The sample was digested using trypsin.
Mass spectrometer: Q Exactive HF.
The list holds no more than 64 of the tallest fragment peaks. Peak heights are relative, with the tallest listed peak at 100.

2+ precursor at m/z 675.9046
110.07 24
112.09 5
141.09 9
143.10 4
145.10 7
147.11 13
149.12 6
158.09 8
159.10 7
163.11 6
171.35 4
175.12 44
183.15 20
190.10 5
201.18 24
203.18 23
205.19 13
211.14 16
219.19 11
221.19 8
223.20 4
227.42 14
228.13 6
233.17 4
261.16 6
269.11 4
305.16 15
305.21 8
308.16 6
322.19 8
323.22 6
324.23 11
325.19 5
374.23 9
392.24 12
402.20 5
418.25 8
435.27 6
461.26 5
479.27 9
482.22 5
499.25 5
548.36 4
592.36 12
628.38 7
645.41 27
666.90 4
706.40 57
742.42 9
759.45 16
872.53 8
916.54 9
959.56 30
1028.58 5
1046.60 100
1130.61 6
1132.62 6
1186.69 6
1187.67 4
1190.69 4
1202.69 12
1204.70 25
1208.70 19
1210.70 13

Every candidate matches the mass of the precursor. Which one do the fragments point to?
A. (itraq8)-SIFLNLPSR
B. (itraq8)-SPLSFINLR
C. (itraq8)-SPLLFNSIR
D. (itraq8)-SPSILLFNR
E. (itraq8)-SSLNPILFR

Answer: E

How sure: near certain
Marked peaks: 175.12 (y1), 322.19 (y2), 435.27 (y3), 548.36 (y4), 645.41 (y5), 759.45 (y6), 872.53 (y7), 959.56 (y8), 392.24 (b1), 479.27 (b2), 592.36 (b3), 706.40 (b4), 916.54 (b6), 158.09 (y1-NH3), 305.16 (y2-NH3), 418.25 (y3-NH3), 628.38 (y5-NH3), 742.42 (y6-NH3), 461.26 (b2-H2O), 666.90 (precursor-H2O^2), 324.23 (int PIL), 325.19 (int LNP), 112.09 (imm(R-NH3))